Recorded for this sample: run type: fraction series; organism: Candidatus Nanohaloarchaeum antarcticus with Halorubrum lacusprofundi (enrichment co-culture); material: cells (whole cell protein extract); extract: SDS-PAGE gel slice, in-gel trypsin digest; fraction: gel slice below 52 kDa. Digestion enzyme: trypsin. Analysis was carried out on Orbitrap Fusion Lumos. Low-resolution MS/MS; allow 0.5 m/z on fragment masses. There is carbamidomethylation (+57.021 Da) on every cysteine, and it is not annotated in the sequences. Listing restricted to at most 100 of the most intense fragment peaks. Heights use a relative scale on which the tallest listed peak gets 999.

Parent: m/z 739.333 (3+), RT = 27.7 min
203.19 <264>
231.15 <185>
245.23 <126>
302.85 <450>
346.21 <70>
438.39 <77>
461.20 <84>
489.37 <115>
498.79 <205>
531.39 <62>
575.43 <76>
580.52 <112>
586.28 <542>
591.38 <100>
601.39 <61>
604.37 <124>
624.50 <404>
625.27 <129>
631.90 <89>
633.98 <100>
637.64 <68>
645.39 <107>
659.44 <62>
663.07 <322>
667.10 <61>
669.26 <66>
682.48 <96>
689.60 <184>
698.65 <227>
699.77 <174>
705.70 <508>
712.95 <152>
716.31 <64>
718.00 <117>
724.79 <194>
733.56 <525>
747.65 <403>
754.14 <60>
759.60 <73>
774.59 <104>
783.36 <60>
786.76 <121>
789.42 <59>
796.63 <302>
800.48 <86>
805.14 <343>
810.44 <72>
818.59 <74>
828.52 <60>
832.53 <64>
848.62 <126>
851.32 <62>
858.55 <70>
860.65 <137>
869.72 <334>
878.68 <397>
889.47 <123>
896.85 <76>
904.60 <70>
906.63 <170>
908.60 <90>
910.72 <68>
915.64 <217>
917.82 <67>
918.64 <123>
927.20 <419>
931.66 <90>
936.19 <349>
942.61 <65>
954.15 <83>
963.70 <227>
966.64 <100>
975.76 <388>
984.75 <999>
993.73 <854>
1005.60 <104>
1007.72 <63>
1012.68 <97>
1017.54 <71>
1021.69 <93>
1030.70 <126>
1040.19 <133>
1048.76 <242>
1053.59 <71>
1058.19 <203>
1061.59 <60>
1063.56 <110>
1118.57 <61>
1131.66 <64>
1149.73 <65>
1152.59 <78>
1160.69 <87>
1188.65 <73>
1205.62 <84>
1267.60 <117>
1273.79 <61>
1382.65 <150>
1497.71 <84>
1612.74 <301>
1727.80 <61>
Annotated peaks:
| m/z | ion |
|---|---|
| 489.37 | y4 |
| 245.23 | y4^2+ |
| 604.37 | y5 +D |
| 302.85 | y5^2+ |
| 438.39 | y7^2+ +RD |
| 633.98 | y10^2+ +YVE |
| 747.65 | y12^2+ +VQ |
| 498.79 | y12^3+ |
| 805.14 | y13^2+ +D |
| 878.68 | y14^2+ +F |
| 586.28 | y14^3+ |
| 936.19 | y15^2+ +D |
| 624.50 | y15^3+ |
| 993.73 | y16^2+ +D |
| 1058.19 | y17^2+ +E |
| 705.70 | y17^3+ |
| 231.15 | b2 +TE |
| 346.21 | b3 +D |
| 461.20 | b4 +D |
| 1497.71 | b12 |
| 1612.74 | b13 +D |
| 1727.80 | b14 +D |
| 942.61 | b15^2+ +R |
| 1021.69 | b17^2+ +SA |
| 858.55 | y7-NH3 |
| 1012.68 | b17-H2O^2+ |
| 203.19 | a2 |
| 733.56 | p-H2O^3+ |
Best hit: TEDDFDVQYVERDDRSAR
How sure: very high
Other candidates: none
PTMs: none
Elemental formula: C91H138N28O37
Intensity explained: 43%
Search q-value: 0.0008
Neutral mass: 2214.977 Da
Stretches of unproven order: V7-Q8, Y9-E11, S16-A17